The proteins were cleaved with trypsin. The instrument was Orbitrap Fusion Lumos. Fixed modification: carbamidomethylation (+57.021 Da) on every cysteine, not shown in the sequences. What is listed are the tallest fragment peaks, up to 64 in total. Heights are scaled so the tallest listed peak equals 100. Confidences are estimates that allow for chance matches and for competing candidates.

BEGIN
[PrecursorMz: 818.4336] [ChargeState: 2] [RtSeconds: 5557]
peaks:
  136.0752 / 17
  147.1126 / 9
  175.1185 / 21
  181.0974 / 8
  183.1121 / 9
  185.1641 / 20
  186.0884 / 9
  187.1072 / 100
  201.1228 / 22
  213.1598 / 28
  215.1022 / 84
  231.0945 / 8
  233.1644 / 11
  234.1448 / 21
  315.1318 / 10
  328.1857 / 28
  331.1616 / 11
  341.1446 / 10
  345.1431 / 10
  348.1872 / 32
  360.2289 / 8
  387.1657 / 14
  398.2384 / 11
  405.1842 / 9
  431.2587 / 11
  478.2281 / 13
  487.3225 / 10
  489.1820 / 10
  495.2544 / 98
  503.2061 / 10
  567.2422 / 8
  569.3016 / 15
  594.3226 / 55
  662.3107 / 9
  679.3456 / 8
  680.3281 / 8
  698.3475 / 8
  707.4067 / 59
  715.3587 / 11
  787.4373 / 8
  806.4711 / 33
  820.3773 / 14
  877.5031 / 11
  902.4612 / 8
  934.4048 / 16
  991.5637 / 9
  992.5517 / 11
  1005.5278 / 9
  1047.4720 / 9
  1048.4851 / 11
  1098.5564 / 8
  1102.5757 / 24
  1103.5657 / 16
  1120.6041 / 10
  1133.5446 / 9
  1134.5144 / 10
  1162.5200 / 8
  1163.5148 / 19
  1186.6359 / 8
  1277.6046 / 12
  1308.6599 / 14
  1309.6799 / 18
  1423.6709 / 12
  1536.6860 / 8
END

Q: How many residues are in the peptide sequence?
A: Number of residues: 15.

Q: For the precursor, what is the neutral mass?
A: Evaluating 2 × (m/z − 1.00728) gives 1634.853 Da.

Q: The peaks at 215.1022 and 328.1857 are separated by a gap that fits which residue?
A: Taking the difference yields 113.0835, in agreement with leucine or isoleucine (L/I), residue mass 113.0841.

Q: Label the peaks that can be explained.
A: y(1) 147.1126, y(2) 234.1448, y(3) 348.1872, y(4) 495.2544, y(5) 594.3226, y(6) 707.4067, y(7) 806.4711, y(9) 991.5637, y(10) 1120.6041, b(2) 215.1022, b(3) 328.1857, y(3)-NH3 331.1616, y(4)-NH3 478.2281, y(10)-NH3 1103.5657, a(2) 187.1072, internal LS-H2O 183.1121, internal VL-CO 185.1641, internal NA 186.0884, internal LS 201.1228, internal VL 213.1598, internal ENA 315.1318, internal LVF 360.2289, internal NAVL 398.2384

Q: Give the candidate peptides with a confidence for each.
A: {"DVLSTENAVLVFNSK": "secure, 99%"}